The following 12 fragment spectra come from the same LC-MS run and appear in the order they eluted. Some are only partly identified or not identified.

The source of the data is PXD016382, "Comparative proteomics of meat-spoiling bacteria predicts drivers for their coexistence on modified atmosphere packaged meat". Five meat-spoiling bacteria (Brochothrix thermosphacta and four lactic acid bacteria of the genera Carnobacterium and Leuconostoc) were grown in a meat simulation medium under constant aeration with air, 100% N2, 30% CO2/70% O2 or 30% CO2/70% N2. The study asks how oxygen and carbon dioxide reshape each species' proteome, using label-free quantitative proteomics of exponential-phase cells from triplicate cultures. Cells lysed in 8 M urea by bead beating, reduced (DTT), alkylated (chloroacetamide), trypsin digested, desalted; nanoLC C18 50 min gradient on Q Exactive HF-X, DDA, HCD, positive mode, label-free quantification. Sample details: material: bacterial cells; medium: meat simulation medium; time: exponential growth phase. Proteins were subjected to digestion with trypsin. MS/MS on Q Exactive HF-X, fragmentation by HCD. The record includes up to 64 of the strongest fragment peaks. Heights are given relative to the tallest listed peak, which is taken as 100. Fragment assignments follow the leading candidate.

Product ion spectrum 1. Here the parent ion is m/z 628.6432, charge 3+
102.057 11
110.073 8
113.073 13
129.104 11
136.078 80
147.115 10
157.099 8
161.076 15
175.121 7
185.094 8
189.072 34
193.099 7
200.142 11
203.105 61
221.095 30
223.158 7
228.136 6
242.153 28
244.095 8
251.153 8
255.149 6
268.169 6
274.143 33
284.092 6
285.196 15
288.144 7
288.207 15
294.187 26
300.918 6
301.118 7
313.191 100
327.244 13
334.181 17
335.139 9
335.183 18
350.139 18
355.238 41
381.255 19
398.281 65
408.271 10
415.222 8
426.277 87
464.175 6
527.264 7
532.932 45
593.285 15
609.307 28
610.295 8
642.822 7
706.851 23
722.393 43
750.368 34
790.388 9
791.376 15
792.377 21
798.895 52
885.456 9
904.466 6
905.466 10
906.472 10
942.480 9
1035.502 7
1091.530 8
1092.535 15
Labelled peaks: no ion series assigned
Candidates, best first: none found

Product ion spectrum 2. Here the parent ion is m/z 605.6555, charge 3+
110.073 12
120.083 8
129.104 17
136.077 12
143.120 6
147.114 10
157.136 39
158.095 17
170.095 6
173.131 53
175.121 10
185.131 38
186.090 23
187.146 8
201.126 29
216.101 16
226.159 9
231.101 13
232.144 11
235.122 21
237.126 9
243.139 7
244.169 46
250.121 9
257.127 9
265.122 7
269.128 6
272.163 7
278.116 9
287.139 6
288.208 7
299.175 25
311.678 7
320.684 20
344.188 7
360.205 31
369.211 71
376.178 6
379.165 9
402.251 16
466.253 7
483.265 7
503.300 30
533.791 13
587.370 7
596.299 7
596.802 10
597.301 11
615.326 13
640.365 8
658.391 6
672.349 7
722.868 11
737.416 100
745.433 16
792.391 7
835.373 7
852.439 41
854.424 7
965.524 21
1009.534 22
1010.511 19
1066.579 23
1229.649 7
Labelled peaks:
175.121 → y1+ +R
232.144 → y2+ +G
402.251 → y4+ +AV
503.300 → y5+ +T
640.365 → y6+ +H
320.684 → y6++
737.416 → y7+ +P
369.211 → y7++
852.439 → y8+ +D
965.524 → y9+ +I
483.265 → y9++
1066.579 → y10+ +T
533.791 → y10++
1229.649 → y11+ +Y
615.326 → y11++
672.349 → y12++ +N
722.868 → y13++ +T
185.131 → b2+ +IA
299.175 → b3+ +N
158.095 → y1-NH3+
311.678 → y6-H2O++
360.205 → y7-H2O++
157.136 → a2+
186.090 → AN internal
216.101 → TN internal
235.122 → PH internal
237.126 → YT-CO internal
250.121 → NY-CO internal
257.127 → ANA internal
265.122 → YT internal
269.128 → NAT-H2O internal
272.163 → TAV internal
278.116 → NY internal
287.139 → NAT internal
379.165 → TNY internal
110.073 → imm. H
136.077 → imm. Y
Candidates, best first:
#1 IANATNYTIDPHTAVGR selected as M+1 (99%)
Monoisotopic mass: 1812.9119 Da
Intensity explained: 67%
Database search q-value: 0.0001

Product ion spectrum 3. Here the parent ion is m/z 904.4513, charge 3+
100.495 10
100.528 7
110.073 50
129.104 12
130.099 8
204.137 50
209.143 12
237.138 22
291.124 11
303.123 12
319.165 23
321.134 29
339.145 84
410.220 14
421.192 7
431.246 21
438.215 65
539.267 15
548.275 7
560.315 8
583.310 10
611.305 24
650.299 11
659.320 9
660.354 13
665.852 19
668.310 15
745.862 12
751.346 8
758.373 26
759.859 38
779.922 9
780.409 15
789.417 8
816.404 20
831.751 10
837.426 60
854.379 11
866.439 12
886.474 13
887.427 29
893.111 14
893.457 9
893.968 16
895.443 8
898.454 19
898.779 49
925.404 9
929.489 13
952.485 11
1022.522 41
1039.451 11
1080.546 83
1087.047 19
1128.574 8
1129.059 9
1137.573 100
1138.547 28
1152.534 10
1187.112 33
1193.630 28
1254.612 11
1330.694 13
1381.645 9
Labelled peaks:
204.137 → y2+ +GK
319.165 → y3+ +N(deam)
560.315 → y5+ +QL
789.417 → y7+ +QT
952.485 → y8+ +Y
1080.546 → y10+ +GA
1193.630 → y11+ +I
1330.694 → y12+ +H
665.852 → y12++
780.409 → y14++ +TQ
893.968 → y17++ +GGI
929.489 → y18++ +A
1022.522 → y20++ +GE
1087.047 → y21++ +E
1137.573 → y22++ +T
1187.112 → y23++ +V
837.426 → y24+++ +H
866.439 → y25+++ +S
339.145 → b3+ +NSH
438.215 → b4+ +V
539.267 → b5+ +T
668.310 → b6+ +E
854.379 → b8+ +GE
925.404 → b9+ +A
1039.451 → b11+ +GG
1152.534 → b12+ +I
1381.645 → b14+ +TQ
759.859 → b15++ +H
816.404 → b16++ +I
1254.612 → b24++
129.104 → y1-H2O+
1128.574 → y22-H2O++
1129.059 → y22-NH3++
321.134 → b3-H2O+
421.192 → b4-NH3+
650.299 → b6-H2O+
751.346 → b15-NH3++
410.220 → a4+
898.454 → prec-H2O+++
898.779 → prec-NH3+++
209.143 → HV-CO internal
237.138 → HV internal
110.073 → imm. H
Candidates, best first:
#1 NSHVTEGEAGGITQHIGAYQTQLN(deam)GK (99%)
Monoisotopic mass: 2710.2947 Da
Intensity explained: 79%
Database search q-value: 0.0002

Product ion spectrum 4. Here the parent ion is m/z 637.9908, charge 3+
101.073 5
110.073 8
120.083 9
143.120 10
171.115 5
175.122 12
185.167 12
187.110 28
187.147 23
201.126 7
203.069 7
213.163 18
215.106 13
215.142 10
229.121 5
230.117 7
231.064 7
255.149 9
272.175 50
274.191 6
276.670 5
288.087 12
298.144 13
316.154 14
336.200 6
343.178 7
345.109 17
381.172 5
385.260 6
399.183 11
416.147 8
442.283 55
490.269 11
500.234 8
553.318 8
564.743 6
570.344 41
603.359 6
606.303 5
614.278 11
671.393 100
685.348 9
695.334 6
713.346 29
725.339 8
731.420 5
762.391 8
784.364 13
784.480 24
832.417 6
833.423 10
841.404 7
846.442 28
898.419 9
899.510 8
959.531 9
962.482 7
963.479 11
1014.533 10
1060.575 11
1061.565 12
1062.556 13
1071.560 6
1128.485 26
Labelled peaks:
175.122 → y1+ +R
272.175 → y2+ +P
385.260 → y3+ +L
442.283 → y4+ +G
570.344 → y5+ +Q
671.393 → y6+ +T
336.200 → y6++
784.480 → y7+ +I
899.510 → y8+ +D
1014.533 → y9+ +N(deam)
1071.560 → y10+ +G
399.183 → b3+ +NFH
500.234 → b4+ +T
614.278 → b6+ +GG
713.346 → b7+ +V
841.404 → b9+ +AG
898.419 → b10+ +G
1128.485 → b12+ +N(deam)D
564.743 → b12++
255.149 → y2-NH3+
553.318 → y5-NH3+
381.172 → b3-H2O+
695.334 → b7-H2O+
685.348 → a7+
143.120 → VA-CO internal
171.115 → VA internal
187.147 → IT-CO internal
201.126 → DI-CO internal
203.069 → N(deam)D-CO internal
215.142 → IT internal
229.121 → DI internal
230.117 → TQ internal
231.064 → N(deam)D internal
288.087 → GN(deam)D internal
345.109 → GGN(deam)D internal
101.073 → imm. Q
110.073 → imm. H
120.083 → imm. F
Candidates, best first:
#1 NFHTGGVAGGN(deam)DITQGLPR (98%)
Monoisotopic mass: 1910.9235 Da
Intensity explained: 67%
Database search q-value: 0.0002

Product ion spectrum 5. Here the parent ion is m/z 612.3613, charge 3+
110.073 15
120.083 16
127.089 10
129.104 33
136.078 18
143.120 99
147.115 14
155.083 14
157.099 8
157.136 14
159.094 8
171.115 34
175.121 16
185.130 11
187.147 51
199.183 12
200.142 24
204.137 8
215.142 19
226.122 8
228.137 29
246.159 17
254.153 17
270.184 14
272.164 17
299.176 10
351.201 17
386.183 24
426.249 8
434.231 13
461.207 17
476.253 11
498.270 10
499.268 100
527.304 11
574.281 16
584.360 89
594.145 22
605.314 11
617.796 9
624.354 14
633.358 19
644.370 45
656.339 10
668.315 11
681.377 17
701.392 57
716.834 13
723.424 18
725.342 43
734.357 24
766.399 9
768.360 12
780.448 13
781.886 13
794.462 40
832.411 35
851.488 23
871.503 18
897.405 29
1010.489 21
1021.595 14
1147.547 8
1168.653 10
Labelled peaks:
147.115 → y1+ +K
644.370 → y6+
871.503 → y8+ +NL
527.304 → b5+
624.354 → b6+ +P
681.377 → b7+ +G
780.448 → b8+ +V
851.488 → b9+ +A
426.249 → b9++
129.104 → y1-H2O+
226.122 → b2-NH3+
Candidates, best first:
#1 K(cam)GVNAPGVAINLPGITEK (20%)
#2 KGVNAPGVAINLPGITE(cam)K (10%)
#3 (cam)-KGVNAPGVAINLPGITEK (5%)

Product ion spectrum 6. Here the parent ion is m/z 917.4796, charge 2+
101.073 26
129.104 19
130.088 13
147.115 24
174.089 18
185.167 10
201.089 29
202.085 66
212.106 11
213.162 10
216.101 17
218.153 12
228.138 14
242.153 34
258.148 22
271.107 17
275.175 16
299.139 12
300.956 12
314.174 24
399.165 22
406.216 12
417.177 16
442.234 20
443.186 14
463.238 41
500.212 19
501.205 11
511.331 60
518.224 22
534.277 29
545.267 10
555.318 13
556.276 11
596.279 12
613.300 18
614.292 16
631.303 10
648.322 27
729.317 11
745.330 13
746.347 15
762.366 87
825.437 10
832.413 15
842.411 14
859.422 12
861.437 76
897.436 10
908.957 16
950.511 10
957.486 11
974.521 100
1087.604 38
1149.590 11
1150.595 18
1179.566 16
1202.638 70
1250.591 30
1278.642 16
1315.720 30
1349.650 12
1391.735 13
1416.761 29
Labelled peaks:
147.115 → y1+ +K
275.175 → y2+ +Q
406.216 → y3+ +M
463.238 → y4+ +G
534.277 → y5+ +A
648.322 → y6+ +N
762.366 → y7+ +N
861.437 → y8+ +V
974.521 → y9+ +L
1087.604 → y10+ +I
1202.638 → y11+ +D
1315.720 → y12+ +L
1416.761 → y13+ +T
202.085 → b2+ +NS
417.177 → b4+ +SQ
518.224 → b5+ +T
631.303 → b6+ +L
746.347 → b7+ +D
859.422 → b8+ +I
129.104 → y1-H2O+
130.088 → y1-NH3+
258.148 → y2-NH3+
745.330 → y7-NH3+
957.486 → y9-NH3+
271.107 → b3-H2O+
399.165 → b4-H2O+
500.212 → b5-H2O+
501.205 → b5-NH3+
613.300 → b6-H2O+
614.292 → b6-NH3+
729.317 → b7-NH3+
174.089 → a2+
185.167 → LV-CO internal
213.162 → LV internal
216.101 → SQ internal
101.073 → imm. Q
Candidates, best first:
#1 NSSQTLDILVNNAGMQK selected as M+1 (99%)
Monoisotopic mass: 1831.9098 Da
Intensity explained: 67%
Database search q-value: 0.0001
Protein match: 2-deoxy-D-gluconate 3-dehydrogenase (C122C_1787, A0A9Q3SW98)

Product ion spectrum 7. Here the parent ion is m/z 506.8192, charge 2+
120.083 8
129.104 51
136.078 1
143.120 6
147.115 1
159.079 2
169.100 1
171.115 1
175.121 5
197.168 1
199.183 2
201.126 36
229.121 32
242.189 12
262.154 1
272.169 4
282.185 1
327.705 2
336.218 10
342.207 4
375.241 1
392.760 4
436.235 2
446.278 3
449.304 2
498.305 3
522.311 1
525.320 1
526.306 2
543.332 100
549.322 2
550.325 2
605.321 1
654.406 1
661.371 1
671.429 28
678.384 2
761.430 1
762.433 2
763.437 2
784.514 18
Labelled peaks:
175.121 → y1+ +R
262.154 → y2+ +S
375.241 → y3+ +L
446.278 → y4+ +A
543.332 → y5+ +P
272.169 → y5++
671.429 → y6+ +K
336.218 → y6++
784.514 → y7+ +I
392.760 → y7++
449.304 → y8++ +I
229.121 → b2+ +DI
342.207 → b3+ +I
525.320 → y5-H2O+
526.306 → y5-NH3+
654.406 → y6-NH3+
327.705 → y6-NH3++
550.325 → b5-NH3+
201.126 → a2+
498.305 → prec-NH3++
169.100 → PA internal
242.189 → IK internal
282.185 → PAL internal
Candidates, best first:
#1 DIIKPALSR (99%)
Monoisotopic mass: 1011.6077 Da
Intensity explained: 76%
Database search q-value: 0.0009

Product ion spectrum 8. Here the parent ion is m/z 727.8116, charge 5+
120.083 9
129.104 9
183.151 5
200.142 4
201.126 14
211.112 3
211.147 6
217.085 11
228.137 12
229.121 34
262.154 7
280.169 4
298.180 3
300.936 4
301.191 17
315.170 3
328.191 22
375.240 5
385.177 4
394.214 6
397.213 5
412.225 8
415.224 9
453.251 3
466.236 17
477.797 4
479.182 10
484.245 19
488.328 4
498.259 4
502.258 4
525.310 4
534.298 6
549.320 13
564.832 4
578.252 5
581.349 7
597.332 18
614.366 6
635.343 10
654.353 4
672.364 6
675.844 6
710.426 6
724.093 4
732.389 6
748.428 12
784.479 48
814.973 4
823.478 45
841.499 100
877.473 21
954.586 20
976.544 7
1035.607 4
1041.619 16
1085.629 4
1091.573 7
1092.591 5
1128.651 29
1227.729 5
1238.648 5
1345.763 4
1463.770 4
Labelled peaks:
301.191 → y3+ +PGK
1035.607 → y9+
710.426 → y13++
823.478 → y15++ +PE
549.320 → y15+++
1085.629 → y20++
724.093 → y20+++
228.137 → b2+ +VQ
315.170 → b3+ +S
675.844 → b14++
1463.770 → b15+ +L
732.389 → b15++
129.104 → y1-H2O+
211.112 → b2-NH3+
200.142 → a2+
280.169 → PLS-H2O internal
298.180 → PLS internal
385.177 → PEGT internal
397.213 → IPEG internal
412.225 → PLSN internal
453.251 → PGNAL internal
498.259 → PEGTL internal
525.310 → PLSNI internal
Candidates, best first:
#1 VQSGPDADIKPGNALPLSNIPEGTLIHNIELKPGK selected as M+2 (90%)
Monoisotopic mass: 3631.9574 Da
Intensity explained: 25%
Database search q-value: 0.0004
Protein match: Large ribosomal subunit protein uL2 (rplB, A0AB35G078)

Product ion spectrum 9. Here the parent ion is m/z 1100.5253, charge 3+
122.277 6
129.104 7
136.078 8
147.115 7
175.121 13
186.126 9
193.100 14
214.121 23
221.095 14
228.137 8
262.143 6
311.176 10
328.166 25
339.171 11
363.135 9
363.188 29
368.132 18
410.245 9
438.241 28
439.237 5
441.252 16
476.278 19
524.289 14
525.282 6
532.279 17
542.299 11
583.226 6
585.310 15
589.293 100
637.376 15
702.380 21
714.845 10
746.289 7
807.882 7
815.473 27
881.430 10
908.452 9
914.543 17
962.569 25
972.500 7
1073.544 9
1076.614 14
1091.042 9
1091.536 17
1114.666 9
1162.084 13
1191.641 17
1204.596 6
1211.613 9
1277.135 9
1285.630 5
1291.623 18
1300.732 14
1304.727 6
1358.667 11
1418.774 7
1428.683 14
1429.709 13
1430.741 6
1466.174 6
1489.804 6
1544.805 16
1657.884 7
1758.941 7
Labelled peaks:
147.115 → y1+ +K
262.143 → y2+ +D
476.278 → y4+ +IT
962.569 → y8+
1076.614 → y9+ +N
1191.641 → y10+ +D
1304.727 → y11+ +L
1418.774 → y12+ +N
1489.804 → y13+ +A
1162.084 → y20++
1211.613 → y21++ +V
1277.135 → y22++ +M
1358.667 → y23++ +Y
221.095 → b2+ +GY
368.132 → b3+ +M(ox)
583.226 → b5+ +SQ
746.289 → b6+ +Y
129.104 → y1-H2O+
193.100 → a2+
136.078 → imm. Y
Candidates, best first:
#1 GYM(ox)SQYMVTDNDKMEANLDNPYILITDK selected as M+1 (99%)
Monoisotopic mass: 3297.4880 Da
Intensity explained: 26%
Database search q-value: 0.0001

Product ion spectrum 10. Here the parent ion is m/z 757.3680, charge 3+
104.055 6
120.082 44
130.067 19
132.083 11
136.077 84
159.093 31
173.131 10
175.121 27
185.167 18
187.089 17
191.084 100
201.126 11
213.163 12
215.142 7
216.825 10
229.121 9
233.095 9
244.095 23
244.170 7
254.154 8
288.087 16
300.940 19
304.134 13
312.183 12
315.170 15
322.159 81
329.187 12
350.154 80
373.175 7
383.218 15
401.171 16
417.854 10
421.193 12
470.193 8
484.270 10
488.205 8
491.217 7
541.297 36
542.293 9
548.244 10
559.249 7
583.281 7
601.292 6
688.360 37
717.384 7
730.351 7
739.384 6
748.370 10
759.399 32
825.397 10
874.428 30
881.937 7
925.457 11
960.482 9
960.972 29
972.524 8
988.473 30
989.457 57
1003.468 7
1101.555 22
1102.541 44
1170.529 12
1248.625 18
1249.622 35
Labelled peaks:
175.121 → y1+ +R
312.183 → y2+ +H
383.218 → y3+ +A
484.270 → y4+ +T
541.297 → y5+ +G
688.360 → y6+ +F
759.399 → y7+ +A
874.428 → y8+ +D
989.457 → y9+ +N(deam)
1102.541 → y10+ +I
1249.622 → y11+ +F
825.397 → y15++
881.937 → y16++ +L
925.457 → y17++ +S
960.972 → y18++ +A
350.154 → b2+ +YW
421.193 → b3+ +A
1003.468 → b9-H2O+
322.159 → a2+
173.131 → SL-CO internal
201.126 → SL internal
229.121 → DL internal
288.087 → GDD internal
329.187 → ASLG internal
373.175 → SLGD internal
401.171 → LGDD internal
491.217 → DDLF internal
120.082 → imm. F
136.077 → imm. Y
159.093 → imm. W
Candidates, best first:
#1 YWASLGDDLFIN(deam)DAFGTAHR (95%)
Monoisotopic mass: 2269.0440 Da
Intensity explained: 63%
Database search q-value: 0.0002

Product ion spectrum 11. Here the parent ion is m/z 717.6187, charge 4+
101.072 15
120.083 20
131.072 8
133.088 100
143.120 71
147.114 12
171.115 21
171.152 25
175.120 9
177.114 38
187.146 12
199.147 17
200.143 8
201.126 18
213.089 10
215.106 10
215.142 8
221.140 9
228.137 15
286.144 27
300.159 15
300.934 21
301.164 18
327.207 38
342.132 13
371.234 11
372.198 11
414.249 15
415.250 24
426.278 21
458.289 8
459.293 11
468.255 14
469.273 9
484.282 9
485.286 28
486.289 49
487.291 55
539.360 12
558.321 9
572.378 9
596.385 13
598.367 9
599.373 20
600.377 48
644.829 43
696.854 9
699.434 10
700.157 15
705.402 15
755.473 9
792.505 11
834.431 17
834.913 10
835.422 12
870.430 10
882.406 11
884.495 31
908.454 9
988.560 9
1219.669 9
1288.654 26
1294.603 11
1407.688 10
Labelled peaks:
175.120 → y1+ +R
558.321 → y4+ +FVH
705.402 → y5+ +F
834.431 → y6+ +E
1288.654 → y10+
644.829 → y10++
171.115 → b2+ +GI
286.144 → b3+ +D
908.454 → b9+
143.120 → a2+
300.159 → IEG internal
327.207 → VIN internal
342.132 → PDE internal
120.083 → imm. F
Candidates, best first:
#1 GIDIEGVSHVINDDIPDELEFFVHR selected as M+2 (90%)
Monoisotopic mass: 2864.3981 Da
Intensity explained: 27%
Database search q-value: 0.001
Protein match: DEAD-box ATP-dependent RNA helicase CshB (cshB, A0AB35FYJ9)

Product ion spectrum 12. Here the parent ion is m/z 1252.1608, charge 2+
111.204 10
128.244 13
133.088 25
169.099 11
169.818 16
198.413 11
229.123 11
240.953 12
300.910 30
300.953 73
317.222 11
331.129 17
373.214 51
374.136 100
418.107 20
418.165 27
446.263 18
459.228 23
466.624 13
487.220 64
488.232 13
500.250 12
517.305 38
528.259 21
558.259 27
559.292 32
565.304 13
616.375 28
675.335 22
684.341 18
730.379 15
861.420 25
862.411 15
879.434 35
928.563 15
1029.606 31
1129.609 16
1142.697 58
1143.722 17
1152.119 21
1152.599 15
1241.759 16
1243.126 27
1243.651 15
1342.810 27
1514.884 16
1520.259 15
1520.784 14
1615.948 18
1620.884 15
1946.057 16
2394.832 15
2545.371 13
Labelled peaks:
317.222 → y3+ +GLK
446.263 → y4+ +E
517.305 → y5+ +A
616.375 → y6+ +V
928.563 → y9+ +QAI
1029.606 → y10+ +T
1142.697 → y11+ +L
1241.759 → y12+ +V
1342.810 → y13+ +T
1514.884 → y15+ +TA
1615.948 → y16+ +T
1946.057 → y20+
374.136 → b3+ +(carb)-TND
487.220 → b4+ +I
558.259 → b5+ +A
459.228 → a4+
1243.651 → prec-NH3++
229.123 → DI internal
331.129 → GDGT internal
373.214 → TATV internal
Candidates, best first:
#1 (carb)-TNDIAGDGTTTATVLTQAIVAEGLK (90%)
Monoisotopic mass: 2502.2813 Da
Intensity explained: 48%
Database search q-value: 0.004